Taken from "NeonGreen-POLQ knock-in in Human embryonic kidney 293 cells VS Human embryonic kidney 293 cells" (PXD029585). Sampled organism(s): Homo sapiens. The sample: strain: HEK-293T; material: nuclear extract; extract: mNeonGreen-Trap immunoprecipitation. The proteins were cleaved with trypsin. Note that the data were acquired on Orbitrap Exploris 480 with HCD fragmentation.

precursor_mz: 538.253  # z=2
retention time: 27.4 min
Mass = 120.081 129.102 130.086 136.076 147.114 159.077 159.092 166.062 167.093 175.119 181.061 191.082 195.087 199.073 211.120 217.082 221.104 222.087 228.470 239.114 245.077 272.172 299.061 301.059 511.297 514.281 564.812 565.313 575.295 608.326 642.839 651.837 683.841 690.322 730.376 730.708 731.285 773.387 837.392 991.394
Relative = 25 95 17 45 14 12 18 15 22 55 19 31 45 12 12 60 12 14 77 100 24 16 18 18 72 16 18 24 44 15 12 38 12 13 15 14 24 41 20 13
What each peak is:
mz,ion
120.081,F immonium
175.119,y1
211.120,a2
221.104,b2-H2O
239.114,b2
511.297,y5-CH4SO
575.295,y5
690.322,y6
773.387,y7-CH4SO
837.392,y7
Interpretation: THFDPM(ox)GVR
Reliability: very strong
PTMs: oxidation on M6; Formula: C46H70N14O14S; Calculated mass: 1074.4917 Da; Matched intensity: 34%; Cleavages seen: 4 of 8; Protein: tRNA (guanine(27)-N(2))-dimethyltransferase (TRMT1L, Q7Z2T5); Protein positions: 668-676; Species: Homo sapiens; Order not fixed by the main ion series: T1-H2, P5-V8